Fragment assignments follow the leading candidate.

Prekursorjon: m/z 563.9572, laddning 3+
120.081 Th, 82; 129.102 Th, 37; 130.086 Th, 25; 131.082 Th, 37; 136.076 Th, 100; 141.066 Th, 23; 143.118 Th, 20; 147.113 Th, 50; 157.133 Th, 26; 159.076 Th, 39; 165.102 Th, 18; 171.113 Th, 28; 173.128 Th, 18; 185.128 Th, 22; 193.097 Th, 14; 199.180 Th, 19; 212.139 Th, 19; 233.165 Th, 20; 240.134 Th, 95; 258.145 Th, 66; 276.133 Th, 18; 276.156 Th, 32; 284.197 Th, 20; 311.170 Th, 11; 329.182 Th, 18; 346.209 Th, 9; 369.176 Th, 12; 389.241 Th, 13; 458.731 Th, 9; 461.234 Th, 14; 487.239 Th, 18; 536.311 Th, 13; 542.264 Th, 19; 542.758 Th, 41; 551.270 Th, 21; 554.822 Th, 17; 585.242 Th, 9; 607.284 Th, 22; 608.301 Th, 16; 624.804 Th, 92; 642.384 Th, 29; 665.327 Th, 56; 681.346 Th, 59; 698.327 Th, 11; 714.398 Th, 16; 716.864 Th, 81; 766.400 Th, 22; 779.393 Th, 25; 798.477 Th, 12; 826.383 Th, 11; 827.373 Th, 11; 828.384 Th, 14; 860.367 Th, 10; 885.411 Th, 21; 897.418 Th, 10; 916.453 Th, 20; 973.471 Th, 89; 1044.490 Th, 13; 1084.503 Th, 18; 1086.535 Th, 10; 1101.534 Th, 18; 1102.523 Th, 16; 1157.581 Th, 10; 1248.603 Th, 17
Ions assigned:
m/z 147.113: y1 +K
m/z 276.156: y2 +E
m/z 389.241: y3 +I
m/z 536.311: y4 +F
m/z 779.393: y6 +NE
m/z 916.453: y7 +H
m/z 458.731: y7(2+)
m/z 973.471: y8 +G
m/z 487.239: y8(2+)
m/z 1101.534: y9 +Q
m/z 551.270: y9(2+)
m/z 1248.603: y10 +F
m/z 624.804: y10(2+)
m/z 681.346: y11(2+) +L
m/z 716.864: y12(2+) +A
m/z 766.400: y13(2+) +V
m/z 159.076: b2 +GT
m/z 258.145: b3 +V
m/z 329.182: b4 +A
m/z 129.102: y1-18
m/z 130.086: y1-17
m/z 1084.503: y9-17
m/z 542.264: y9-18(2+)
m/z 542.758: y9-17(2+)
m/z 141.066: b2-18
m/z 240.134: b3-18
m/z 311.170: b4-18
m/z 131.082: a2
m/z 143.118: internal VA-28
m/z 157.133: internal AL-28
m/z 171.113: internal VA
m/z 185.128: internal AL
m/z 276.133: internal FQ
m/z 284.197: internal VAL
m/z 120.081: Imm-F
Peptide call: GTVALFQGHNEFIEK [99%]
Molecular formula: C77H116N20O23
Calculated monoisotopic mass: 1688.8522 Da
Cleavages seen: 12 of 14

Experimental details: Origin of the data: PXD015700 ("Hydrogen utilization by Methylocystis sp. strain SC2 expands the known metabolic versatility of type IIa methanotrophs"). The sample originates from Methylocystis hydrogenophila. Sample details: strain: SC2; material: cells. Proteins were digested with trypsin. Which instrument? Q Exactive.